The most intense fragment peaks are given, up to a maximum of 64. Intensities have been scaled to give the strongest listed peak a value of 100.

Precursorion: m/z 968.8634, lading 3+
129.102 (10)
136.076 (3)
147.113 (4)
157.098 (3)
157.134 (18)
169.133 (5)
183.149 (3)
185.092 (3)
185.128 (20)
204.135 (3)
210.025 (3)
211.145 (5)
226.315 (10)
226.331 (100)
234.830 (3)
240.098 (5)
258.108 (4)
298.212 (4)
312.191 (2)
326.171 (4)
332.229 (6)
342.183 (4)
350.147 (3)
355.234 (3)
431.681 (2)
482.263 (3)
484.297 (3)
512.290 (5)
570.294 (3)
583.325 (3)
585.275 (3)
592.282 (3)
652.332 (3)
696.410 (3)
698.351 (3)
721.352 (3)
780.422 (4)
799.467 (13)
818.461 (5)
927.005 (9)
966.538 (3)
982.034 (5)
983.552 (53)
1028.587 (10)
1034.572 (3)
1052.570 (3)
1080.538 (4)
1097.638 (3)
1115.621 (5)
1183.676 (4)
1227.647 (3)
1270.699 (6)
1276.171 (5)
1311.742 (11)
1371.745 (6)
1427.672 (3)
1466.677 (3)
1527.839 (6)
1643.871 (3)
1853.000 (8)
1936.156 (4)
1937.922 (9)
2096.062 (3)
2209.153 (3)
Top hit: AILGPMLLDQPLDGVTSSLPSPEQLKGK
Conf.: 0.99
Elemental formula: C129H218N32O41S | Error: +0.2 ppm | Bonds covered: 15 of 27 | Protein match: Phosphoinositide phospholipase C (Plcd1, A0A8I5Y0I7) | Position in protein: 407-434 | Protein's organism: Rattus norvegicus | Observed mass: 2903.568 Da
Peaks accounted for:
129.102 (10) = y1-H2O
136.076 (3) = ?
147.113 (4) = y1
157.098 (3) = int GV
157.134 (18) = a2
169.133 (5) = ?
183.149 (3) = int PL-CO
185.092 (3) = int PS
185.128 (20) = b2
204.135 (3) = y2
210.025 (3) = ?
211.145 (5) = int PL
226.315 (10) = ?
226.331 (100) = ?
234.830 (3) = ?
240.098 (5) = int EQ-H2O
258.108 (4) = int EQ
298.212 (4) = b3
312.191 (2) = ?
326.171 (4) = int PLD
332.229 (6) = y3
342.183 (4) = int PML
350.147 (3) = ?
355.234 (3) = b4
431.681 (2) = ?
482.263 (3) = int PLDGV
484.297 (3) = ?
512.290 (5) = ?
570.294 (3) = int PMLLD
583.325 (3) = b6
585.275 (3) = ?
592.282 (3) = ?
652.332 (3) = int PSPEQL
696.410 (3) = b7
698.351 (3) = int PMLLDQ
721.352 (3) = ?
780.422 (4) = ?
799.467 (13) = y7
818.461 (5) = ?
927.005 (9) = y18 2+
966.538 (3) = ?
982.034 (5) = y19-H2O 2+
983.552 (53) = y9
1028.587 (10) = ?
1034.572 (3) = b10-H2O
1052.570 (3) = ?
1080.538 (4) = ?
1097.638 (3) = ?
1115.621 (5) = ?
1183.676 (4) = y11
1227.647 (3) = ?
1270.699 (6) = y12
1276.171 (5) = ?
1311.742 (11) = ?
1371.745 (6) = y13
1427.672 (3) = ?
1466.677 (3) = ?
1527.839 (6) = y15
1643.871 (3) = ?
1853.000 (8) = y18
1936.156 (4) = ?
1937.922 (9) = ?
2096.062 (3) = ?
2209.153 (3) = y21

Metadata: The specimen is from Rattus norvegicus. Experimental condition: strain: Brown Norway; material: visual cortex. Proteins were cut into peptides with trypsin. Spectra from Orbitrap Exploris 480.